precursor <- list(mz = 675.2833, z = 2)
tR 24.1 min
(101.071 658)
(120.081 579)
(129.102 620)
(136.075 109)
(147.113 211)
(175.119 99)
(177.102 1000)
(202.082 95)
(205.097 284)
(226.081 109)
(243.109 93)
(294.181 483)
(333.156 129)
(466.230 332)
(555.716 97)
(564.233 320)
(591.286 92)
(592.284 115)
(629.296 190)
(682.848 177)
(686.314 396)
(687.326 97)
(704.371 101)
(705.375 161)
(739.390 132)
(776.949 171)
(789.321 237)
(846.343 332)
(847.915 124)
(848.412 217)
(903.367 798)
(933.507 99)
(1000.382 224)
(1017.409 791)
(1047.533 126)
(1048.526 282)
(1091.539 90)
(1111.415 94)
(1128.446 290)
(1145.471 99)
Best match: GFQNGGCGYGDFK
Certainty: very high, 99%
Modifications: none
Elemental formula: C59H80N16O19S
Calculated monoisotopic mass: 1348.5506 Da
Precursor error: +1.0 ppm
Bond coverage: 10 of 12
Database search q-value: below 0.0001
Protein: Tryptophan--tRNA ligase (trpS, B2ULC6)
Location: 252-264
Organism: Akkermansia muciniphila
Precursor neutral mass: 1348.552 Da
Order taken from the database: G1-F2, G10-D11
Fragment assignments:
(101.071 658) <immonium Q>
(120.081 579) <immonium F>
(129.102 620) <y1-H2O>
(136.075 109) <immonium Y>
(147.113 211) <y1>
(175.119 99) <unassigned>
(177.102 1000) <a2>
(202.082 95) <unassigned>
(205.097 284) <b2>
(226.081 109) <unassigned>
(243.109 93) <int QN>
(294.181 483) <y2>
(333.156 129) <b3>
(466.230 332) <y4>
(555.716 97) <unassigned>
(564.233 320) <y11-H2O++>
(591.286 92) <unassigned>
(592.284 115) <unassigned>
(629.296 190) <y5>
(682.848 177) <unassigned>
(686.314 396) <y6>
(687.326 97) <unassigned>
(704.371 101) <unassigned>
(705.375 161) <unassigned>
(739.390 132) <unassigned>
(776.949 171) <unassigned>
(789.321 237) <y7>
(846.343 332) <y8>
(847.915 124) <unassigned>
(848.412 217) <unassigned>
(903.367 798) <y9>
(933.507 99) <unassigned>
(1000.382 224) <y10-NH3>
(1017.409 791) <y10>
(1047.533 126) <unassigned>
(1048.526 282) <unassigned>
(1091.539 90) <unassigned>
(1111.415 94) <unassigned>
(1128.446 290) <y11-NH3>
(1145.471 99) <y11>

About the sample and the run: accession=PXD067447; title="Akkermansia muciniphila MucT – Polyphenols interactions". Taxon: Akkermansia muciniphila ATCC BAA-835. Sample details: strain: MucT (ATCC BAA-835); material: cells; medium: basal medium; treatment: vehicle control; time: 12 h. Enzymatic digestion was performed using trypsin. Instrument: Orbitrap Exploris 480 (fragmentation by HCD).